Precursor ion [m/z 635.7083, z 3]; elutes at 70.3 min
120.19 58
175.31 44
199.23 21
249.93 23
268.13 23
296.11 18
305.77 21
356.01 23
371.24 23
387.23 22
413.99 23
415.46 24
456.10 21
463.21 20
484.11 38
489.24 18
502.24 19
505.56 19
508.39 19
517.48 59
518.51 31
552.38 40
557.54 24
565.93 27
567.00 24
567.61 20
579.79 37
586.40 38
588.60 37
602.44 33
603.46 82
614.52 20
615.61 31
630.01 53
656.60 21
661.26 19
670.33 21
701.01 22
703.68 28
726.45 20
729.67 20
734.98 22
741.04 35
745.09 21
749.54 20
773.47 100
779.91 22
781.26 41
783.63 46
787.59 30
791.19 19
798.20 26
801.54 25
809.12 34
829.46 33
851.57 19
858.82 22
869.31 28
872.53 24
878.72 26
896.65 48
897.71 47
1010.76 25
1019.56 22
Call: VRTLAELIHVAVTQAQR 0.99
Modifications: none; Precursor error: +3.9 ppm; Share of listed intensity explained: 27%; Backbone bonds with an ion: 7 of 16; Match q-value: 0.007; Precursor neutral mass: 1904.103 Da; Order not shown by the fragments: V1-L7, T13-Q16
Peak assignments: 175.31 y1 | 505.56 y9 2+ | 508.39 b9-H2O 2+ | 517.48 b9 2+ | 602.44 b11 2+ | 603.46 y5 | 630.01 parent-H2O 3+ | 773.47 y7 | 783.63 b7 | 872.53 y8 | 896.65 b8

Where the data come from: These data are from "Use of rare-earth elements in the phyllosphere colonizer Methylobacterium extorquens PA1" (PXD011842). The material is from Methylorubrum extorquens PA1. Experimental condition: strain: PA1; material: bacterial cells. Enzymatic digestion was performed using trypsin. The measurements used Orbitrap Fusion as the mass spectrometer and HCD for fragmentation. Fragment masses are of low resolution, good to about 0.5 m/z.